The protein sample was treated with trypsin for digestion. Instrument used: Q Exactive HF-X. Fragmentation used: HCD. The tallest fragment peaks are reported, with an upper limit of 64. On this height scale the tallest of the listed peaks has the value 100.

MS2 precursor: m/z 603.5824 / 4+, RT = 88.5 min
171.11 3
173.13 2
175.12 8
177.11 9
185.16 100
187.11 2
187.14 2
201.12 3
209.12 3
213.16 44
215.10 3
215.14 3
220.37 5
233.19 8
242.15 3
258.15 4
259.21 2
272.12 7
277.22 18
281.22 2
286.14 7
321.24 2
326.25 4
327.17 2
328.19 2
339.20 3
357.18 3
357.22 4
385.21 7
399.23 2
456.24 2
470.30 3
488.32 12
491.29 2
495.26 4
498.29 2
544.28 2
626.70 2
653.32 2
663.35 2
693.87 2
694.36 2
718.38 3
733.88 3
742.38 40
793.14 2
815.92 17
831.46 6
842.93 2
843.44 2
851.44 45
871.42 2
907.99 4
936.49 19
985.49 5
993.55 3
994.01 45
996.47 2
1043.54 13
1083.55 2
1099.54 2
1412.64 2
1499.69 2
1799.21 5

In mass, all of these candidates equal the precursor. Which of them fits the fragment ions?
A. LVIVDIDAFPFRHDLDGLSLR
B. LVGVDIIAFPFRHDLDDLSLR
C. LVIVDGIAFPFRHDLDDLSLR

C, which is LVIVDGIAFPFRHDLDDLSLR. Counting the matched b and y ions gives 7 for A, 13 for B and 17 for C.

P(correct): 0.99
Interpreted peaks: a2 (185.16) | y14 2+ (851.44) | y17 2+ (994.01) | b2 (213.16) | y12 2+ (742.38) | y16 2+ (936.49) | y13 2+ (815.92) | y18 2+ (1043.54) | y4 (488.32) | y1 (175.12) | IVDG internal (385.21) | DGI internal (286.14) | VDG internal (272.12) | y7 (831.46) | y17-NH3 2+ (985.49) | y15 2+ (907.99) | b3 (326.25) | y12 3+ (495.26) | y6 (718.38) | DGIA internal (357.18) | y12-NH3 2+ (733.88) | GI internal (171.11) | VD internal (215.10) | LS internal (201.12) | GIA internal (242.15) | y9 (1083.55) | IVD internal (328.19) | VD-CO internal (187.11) | y14-NH3 2+ isotope (843.44) | LS-CO internal (173.13) | PFRHD internal (653.32) | y14-NH3 2+ (842.93) | y11 2+ (693.87) | y13 3+ (544.28)